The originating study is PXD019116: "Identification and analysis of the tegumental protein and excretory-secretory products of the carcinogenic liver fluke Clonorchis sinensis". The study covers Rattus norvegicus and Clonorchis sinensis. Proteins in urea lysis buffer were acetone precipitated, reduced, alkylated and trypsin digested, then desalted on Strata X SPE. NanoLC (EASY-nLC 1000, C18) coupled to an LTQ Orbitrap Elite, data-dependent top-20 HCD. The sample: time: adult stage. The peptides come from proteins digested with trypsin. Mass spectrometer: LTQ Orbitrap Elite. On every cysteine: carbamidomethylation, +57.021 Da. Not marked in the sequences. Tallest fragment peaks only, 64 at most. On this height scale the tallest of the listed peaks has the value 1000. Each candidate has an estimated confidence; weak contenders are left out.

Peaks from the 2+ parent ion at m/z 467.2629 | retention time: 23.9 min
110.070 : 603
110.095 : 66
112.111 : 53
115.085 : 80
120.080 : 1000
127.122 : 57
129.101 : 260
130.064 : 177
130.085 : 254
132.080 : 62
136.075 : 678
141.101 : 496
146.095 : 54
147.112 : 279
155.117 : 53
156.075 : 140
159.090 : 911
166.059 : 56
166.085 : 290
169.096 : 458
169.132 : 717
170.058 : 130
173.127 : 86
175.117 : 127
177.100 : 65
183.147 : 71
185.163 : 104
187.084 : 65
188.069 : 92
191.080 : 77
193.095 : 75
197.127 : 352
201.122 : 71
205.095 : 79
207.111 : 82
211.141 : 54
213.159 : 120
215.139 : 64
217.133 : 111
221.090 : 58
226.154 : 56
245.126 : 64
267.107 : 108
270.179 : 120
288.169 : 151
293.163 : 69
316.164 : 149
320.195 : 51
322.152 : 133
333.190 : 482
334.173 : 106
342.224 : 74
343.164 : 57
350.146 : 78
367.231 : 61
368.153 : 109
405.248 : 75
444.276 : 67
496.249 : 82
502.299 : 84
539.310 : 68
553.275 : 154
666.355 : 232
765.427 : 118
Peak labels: 147.112 y1, 333.190 y2, 496.249 y3, 553.275 y4, 666.355 y5, 765.427 y6, 169.096 b2, 129.101 y1-H2O, 130.085 y1-NH3, 316.164 y2-NH3, 141.101 a2, 270.179 int(VLG), 334.173 int(LGY), 367.231 int(PVLG), 136.075 Y immonium, 159.090 W immonium
Ranking: {"APVLGYWK": "99%"}
Modifications: none | Elemental formula: C47H68N10O10 | Calculated monoisotopic mass: 932.5120 Da | Precursor error: -0.8 ppm | Explained intensity: 43% | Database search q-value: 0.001 | Precursor neutral mass: 932.511 Da | Residues the ladder does not order: A1-P2